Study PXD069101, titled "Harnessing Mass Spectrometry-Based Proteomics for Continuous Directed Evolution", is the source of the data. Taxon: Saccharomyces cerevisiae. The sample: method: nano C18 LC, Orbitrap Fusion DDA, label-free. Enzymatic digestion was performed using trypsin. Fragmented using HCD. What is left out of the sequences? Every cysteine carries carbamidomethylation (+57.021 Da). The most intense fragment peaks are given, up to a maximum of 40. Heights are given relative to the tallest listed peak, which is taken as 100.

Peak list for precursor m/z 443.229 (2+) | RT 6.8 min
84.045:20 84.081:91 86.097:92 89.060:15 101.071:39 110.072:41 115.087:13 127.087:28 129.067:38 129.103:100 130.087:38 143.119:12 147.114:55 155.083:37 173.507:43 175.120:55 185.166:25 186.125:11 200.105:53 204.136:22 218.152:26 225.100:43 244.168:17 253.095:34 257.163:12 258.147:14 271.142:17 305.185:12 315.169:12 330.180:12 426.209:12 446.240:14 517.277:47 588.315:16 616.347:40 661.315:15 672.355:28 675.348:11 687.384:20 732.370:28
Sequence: DHNITTGK (0.98)
Elemental formula: C36H60N12O14
Theoretical neutral mass: 884.4352 Da
Measured neutral mass: 884.443 Da
Peaks accounted for:
129.103  y1-H2O
86.097  immonium L/I
84.081  immonium K-NH3
147.114  y1
225.100  a2
110.072  immonium H
130.087  y1-NH3
253.095  b2
204.136  y2
305.185  y3
186.125  y2-H2O